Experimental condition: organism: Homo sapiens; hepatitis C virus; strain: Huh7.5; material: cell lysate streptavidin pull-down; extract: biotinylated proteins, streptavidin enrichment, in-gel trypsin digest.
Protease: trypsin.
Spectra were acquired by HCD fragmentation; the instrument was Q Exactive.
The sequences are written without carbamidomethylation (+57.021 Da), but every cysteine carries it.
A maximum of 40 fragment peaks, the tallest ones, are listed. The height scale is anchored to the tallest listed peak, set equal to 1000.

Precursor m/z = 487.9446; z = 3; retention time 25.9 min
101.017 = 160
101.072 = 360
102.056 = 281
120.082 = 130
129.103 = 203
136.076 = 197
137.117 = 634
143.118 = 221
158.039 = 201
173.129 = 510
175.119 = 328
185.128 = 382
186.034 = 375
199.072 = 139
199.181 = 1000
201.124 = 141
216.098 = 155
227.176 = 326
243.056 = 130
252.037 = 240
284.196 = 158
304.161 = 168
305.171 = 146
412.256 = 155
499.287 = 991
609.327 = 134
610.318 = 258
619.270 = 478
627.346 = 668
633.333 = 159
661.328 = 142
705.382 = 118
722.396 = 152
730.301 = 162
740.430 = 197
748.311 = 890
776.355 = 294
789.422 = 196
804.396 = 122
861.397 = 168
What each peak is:
499.287 y4
627.346 y5
185.128 y1
101.072 Imm-Q
102.056 Imm-E
610.318 y5-NH3
740.430 y6
284.196 y2
412.256 y3
722.396 b6
305.171 y5-H2O^2+
Leading candidate: LK[+8.0142]QQSELQSQVR[+10.0083] [0.99]
Elemental formula: C48[13C]12H106N14[15N]6O21
Monoisotopic mass: 1460.8066 Da
Precursor mass error: +3.7 ppm
Order taken from the database: L1-E6